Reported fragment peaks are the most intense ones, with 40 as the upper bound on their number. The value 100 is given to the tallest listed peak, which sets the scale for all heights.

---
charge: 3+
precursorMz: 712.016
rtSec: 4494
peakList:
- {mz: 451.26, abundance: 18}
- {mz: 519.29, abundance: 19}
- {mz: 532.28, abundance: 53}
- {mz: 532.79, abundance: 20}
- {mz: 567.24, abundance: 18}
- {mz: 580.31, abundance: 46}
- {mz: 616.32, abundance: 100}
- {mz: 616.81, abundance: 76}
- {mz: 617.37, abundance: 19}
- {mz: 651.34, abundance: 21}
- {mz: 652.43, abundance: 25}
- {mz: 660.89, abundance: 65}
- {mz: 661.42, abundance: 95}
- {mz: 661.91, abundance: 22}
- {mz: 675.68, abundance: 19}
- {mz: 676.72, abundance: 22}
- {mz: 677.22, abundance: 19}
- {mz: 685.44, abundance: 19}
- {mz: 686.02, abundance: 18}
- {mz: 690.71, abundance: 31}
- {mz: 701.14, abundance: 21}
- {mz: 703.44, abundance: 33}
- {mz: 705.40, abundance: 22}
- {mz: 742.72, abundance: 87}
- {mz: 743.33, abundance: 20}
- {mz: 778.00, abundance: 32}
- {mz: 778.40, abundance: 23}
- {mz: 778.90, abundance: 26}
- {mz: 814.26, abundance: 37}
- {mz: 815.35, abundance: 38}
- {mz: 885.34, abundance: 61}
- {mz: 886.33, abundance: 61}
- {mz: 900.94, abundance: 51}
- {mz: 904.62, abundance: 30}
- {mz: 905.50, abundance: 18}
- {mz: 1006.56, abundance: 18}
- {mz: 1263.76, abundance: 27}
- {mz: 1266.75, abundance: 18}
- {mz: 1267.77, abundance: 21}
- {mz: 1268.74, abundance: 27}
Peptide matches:
#1 (tmtpro)-AISEPNFSVAYANMC(cam)R (good, 90%)
Molecular formula: C86[13C]7H145N23[15N]2O28S2
Explained intensity: 37%
Protein match: Eukaryotic translation initiation factor 4 gamma 1 (EIF4G1, Q04637)
Residues whose order the peaks leave open: A1-E4, P5-V9, N13-M14, C15-R16
Labelled peaks: 580.31 y4, 616.32 b9-H2O^2, 651.34 y5, 660.89 b10^2, 705.40 b4, 742.72 b11^2, 778.00 b12^2, 814.26 y6, 885.34 y7, 900.94 b14^2

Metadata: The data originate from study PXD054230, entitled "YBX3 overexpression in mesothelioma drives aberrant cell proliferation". Biological source: Homo sapiens. Sample conditions: material: cultured cells; mixed conditions: mesothelioma patient-derived cell lines 7T, 8T, 13T and healthy primary control cells. The proteins underwent trypsin digestion. Fragmentation by CID; spectra measured on Orbitrap Fusion Lumos. MS2 resolution: low (0.5 m/z tolerance).